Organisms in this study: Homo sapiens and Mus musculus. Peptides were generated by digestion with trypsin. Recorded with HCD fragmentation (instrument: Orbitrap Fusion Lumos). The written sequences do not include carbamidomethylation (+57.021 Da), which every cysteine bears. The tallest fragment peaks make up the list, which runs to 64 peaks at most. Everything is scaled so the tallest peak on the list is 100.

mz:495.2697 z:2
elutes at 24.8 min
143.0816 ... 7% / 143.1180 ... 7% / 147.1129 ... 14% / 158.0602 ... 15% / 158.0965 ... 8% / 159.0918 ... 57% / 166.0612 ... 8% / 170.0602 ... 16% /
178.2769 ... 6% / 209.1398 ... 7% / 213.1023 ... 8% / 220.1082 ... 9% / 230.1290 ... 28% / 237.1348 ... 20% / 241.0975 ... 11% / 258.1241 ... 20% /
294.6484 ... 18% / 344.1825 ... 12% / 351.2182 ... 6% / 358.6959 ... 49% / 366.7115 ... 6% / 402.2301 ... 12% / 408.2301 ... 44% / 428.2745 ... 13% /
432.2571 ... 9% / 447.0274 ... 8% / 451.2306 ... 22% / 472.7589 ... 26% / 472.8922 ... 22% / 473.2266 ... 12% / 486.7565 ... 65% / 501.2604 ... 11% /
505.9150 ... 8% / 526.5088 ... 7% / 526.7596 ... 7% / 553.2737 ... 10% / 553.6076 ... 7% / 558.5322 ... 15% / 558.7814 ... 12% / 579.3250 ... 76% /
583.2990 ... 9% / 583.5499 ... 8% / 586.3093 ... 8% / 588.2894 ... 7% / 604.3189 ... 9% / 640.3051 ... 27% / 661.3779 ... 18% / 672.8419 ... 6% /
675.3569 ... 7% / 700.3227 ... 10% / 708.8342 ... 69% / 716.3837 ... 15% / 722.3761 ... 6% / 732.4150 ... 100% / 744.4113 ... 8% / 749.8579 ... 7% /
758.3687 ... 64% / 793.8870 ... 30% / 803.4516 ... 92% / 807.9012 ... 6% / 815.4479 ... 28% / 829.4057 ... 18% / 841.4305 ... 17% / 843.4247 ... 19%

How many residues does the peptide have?
Residues: 8.

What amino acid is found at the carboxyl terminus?
Lysine, written K.

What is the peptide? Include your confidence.
WAATRWAK
Confidence: 99%

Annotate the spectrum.
732.42 y6
803.45 y7
486.76 p-NH3 2+
159.09 immonium W
230.13 a2
258.12 b2
843.42 b7
661.38 y5
147.11 y1
402.23 y7 2+
586.31 b5
366.71 y6 2+

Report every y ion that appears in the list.
y1, y5, y6 and y7.